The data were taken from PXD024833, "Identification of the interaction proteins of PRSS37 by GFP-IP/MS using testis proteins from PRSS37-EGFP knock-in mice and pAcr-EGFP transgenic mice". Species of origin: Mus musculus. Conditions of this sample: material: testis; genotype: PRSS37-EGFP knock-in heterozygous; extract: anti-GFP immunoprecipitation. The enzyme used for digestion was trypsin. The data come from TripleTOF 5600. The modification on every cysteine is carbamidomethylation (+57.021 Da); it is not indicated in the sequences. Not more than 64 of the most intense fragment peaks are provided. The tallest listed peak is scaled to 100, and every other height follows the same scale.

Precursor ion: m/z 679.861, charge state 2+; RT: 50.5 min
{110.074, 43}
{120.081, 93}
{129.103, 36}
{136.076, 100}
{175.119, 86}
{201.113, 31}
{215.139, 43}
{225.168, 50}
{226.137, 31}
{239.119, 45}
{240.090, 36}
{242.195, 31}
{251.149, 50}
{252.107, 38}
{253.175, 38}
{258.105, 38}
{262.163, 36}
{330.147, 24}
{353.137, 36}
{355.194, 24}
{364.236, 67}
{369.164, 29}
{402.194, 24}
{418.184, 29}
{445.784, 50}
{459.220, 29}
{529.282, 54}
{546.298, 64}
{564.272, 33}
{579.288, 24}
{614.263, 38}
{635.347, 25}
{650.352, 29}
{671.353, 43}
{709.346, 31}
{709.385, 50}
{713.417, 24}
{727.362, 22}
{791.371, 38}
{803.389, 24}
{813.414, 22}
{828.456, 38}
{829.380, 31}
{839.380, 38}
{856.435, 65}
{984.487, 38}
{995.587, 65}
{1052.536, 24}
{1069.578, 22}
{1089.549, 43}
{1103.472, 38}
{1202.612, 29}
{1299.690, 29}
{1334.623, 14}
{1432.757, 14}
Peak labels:
175.119	y1
650.352	y5
813.414	y6
1089.549	y8
1202.612	y9
546.298	b4
355.194	b5^2+
856.435	b6
984.487	b7
529.282	b4-NH3
242.195	a2
671.353	parent-NH3^2+
120.081	immonium F
136.076	immonium Y
Sequence: RIFEYFQISR
Certainty: very strong
Could also be: none close
Intensity explained: 34%; Backbone bonds with an ion: 7 of 9; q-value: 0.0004; Taxon: Mus musculus; Order taken from the database: F3-E4, I8-S9